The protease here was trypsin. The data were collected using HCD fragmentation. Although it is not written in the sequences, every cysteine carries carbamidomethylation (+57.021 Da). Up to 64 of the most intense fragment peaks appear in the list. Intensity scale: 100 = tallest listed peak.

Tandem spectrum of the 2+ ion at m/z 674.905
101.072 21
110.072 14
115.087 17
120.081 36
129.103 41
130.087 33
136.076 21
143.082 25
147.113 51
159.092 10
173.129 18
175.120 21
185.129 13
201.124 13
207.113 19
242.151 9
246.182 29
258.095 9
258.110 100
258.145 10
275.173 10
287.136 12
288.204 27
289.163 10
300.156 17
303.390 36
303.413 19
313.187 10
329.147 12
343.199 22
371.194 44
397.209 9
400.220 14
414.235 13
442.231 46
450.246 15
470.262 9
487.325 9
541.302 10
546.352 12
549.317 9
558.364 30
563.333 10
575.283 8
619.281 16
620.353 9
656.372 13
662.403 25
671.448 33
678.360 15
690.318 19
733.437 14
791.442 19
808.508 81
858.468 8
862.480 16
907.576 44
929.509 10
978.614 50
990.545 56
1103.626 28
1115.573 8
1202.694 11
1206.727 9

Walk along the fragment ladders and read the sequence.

Precursor record: m/z 674.905 | charge 2+ | neutral mass 1347.795 Da.

y series, read from the C-terminus, beginning at water plus a proton (19.018):
y1 147.113: +128.095 = K
y2 246.182: +99.069 = V
y4 487.325: +241.143 = a gap consistent with L/I + Q
y5 558.364: +71.039 = A
y6 671.448: +113.084 = L/I
y7 808.508: +137.060 = H
y8 907.576: +99.068 = V
y9 978.614: +71.038 = A
y11 1206.727: +228.113 = a gap consistent with D + L/I, or E + V, or M + P
Last y ion to whole peptide (MH+): 142.08 = maybe A + A

b-ion ladder, read starting at the N-terminus, from a single proton (1.007):
b2 143.082: +142.075 = maybe A + A
b3 258.110: +115.028 = D
b4 371.194: +113.084 = L/I
b5 442.231: +71.037 = A
b6 541.302: +99.071 = V
b7 678.360: +137.058 = H
b8 791.442: +113.082 = L/I
b9 862.480: +71.038 = A
b10 990.545: +128.065 = Q
b11 1103.626: +113.081 = L/I
b12 1202.694: +99.068 = V
MH+ - H2O - last b ion: 128.10 = K

What the steps support is (142.075 Da)DLAVHLAQLVK; they leave the rest open. I and L are not distinguished.

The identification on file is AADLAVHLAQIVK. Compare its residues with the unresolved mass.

Gap 142.075 -> AA (142.074)
Its calculated mass is 1347.787 Da, and the precursor gives 1347.795.

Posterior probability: 0.99
Assignments: {"Imm-Q": 101.07, "Imm-H": 110.07, "a2+": 115.09, "y1-H2O+": 129.10, "y1-NH3+": 130.09, "b2+": 143.08, "y1+": 147.11, "int(LA)": 185.13, "int(QI)": 242.15, "y2+": 246.18, "b3+": 258.11, "int(ADL)": 300.16, "int(LAQ)": 313.19, "a4+": 343.20, "b4+": 371.19, "a5+": 414.24, "b5+": 442.23, "int(HLAQ)": 450.25, "y4+": 487.33, "b6+": 541.30, "y10++": 546.35, "y5+": 558.36, "y6+": 671.45, "b7+": 678.36, "b8+": 791.44, "y7+": 808.51, "b9+": 862.48, "y8+": 907.58, "y9+": 978.61, "b10+": 990.55, "b11+": 1103.63, "b12+": 1202.69, "y11+": 1206.73}